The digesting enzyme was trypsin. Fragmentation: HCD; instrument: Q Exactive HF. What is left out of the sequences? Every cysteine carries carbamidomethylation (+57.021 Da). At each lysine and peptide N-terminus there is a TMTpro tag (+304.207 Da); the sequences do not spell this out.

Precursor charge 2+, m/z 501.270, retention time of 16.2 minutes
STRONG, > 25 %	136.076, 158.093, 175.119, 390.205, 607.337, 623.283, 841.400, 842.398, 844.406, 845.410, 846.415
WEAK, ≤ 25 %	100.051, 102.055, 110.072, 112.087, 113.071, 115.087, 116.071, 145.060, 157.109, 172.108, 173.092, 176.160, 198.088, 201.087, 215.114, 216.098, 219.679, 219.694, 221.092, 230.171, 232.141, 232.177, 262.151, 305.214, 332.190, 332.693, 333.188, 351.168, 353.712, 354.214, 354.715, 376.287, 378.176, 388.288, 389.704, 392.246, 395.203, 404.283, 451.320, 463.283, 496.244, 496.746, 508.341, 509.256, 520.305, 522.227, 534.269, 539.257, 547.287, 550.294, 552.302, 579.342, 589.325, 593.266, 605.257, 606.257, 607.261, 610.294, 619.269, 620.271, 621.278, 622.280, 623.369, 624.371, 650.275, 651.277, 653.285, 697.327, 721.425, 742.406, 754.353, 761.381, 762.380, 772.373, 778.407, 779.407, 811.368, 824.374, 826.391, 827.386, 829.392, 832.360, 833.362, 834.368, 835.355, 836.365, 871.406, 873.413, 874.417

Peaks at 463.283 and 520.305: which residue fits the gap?
Spacing 57.022 -> glycine (G), residue mass 57.021.

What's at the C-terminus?
Arginine (R).

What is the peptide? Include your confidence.
SAGSYGR
How sure: confident, 99%

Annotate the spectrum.
112.087 [immonium R-17], 136.076 [immonium Y], 157.109 [y1-18], 158.093 [y1-17], 175.119 [y1], 198.088 [internal AGS-18], 215.114 [y2-17], 216.098 [internal AGS], 232.141 [y2], 305.214 [tag ion], 378.176 [y3-17], 392.246 [b1], 395.203 [y3], 463.283 [b2], 520.305 [b3], 522.227 [y5-17], 539.257 [y5], 579.342 [a4], 589.325 [b4-18], 593.266 [y6-17], 607.337 [b4], 610.294 [y6]